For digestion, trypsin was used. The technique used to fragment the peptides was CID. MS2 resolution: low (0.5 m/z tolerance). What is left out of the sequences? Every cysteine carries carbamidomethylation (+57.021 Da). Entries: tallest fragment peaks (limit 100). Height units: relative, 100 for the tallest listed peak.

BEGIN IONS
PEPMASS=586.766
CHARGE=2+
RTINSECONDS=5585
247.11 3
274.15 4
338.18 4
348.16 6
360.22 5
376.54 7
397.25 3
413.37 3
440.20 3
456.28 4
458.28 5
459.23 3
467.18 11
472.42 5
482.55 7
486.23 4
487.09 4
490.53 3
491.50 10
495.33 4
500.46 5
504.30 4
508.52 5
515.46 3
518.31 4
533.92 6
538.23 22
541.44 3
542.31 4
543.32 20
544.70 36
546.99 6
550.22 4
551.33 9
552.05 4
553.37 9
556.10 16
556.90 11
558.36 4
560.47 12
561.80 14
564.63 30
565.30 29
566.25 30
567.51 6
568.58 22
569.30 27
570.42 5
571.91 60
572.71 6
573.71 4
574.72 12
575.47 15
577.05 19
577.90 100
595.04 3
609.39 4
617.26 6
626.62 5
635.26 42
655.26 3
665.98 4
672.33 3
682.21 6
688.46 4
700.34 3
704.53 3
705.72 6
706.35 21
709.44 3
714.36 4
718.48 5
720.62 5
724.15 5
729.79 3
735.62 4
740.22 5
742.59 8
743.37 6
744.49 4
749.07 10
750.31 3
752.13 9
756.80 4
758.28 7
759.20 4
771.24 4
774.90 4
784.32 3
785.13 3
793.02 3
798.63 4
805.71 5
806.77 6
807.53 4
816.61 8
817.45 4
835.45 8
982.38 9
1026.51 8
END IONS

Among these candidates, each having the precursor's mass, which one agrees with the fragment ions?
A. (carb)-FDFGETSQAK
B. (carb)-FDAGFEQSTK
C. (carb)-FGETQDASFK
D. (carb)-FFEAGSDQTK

Option D, (carb)-FFEAGSDQTK.

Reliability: strong, 90%
Fragment matches: [(635.26, "y6"), (706.35, "y7"), (835.45, "y8"), (982.38, "y9"), (338.18, "b2"), (467.18, "b3"), (538.23, "b4"), (682.21, "b6"), (617.26, "y6-H2O"), (577.90, "precursor-H2O++")]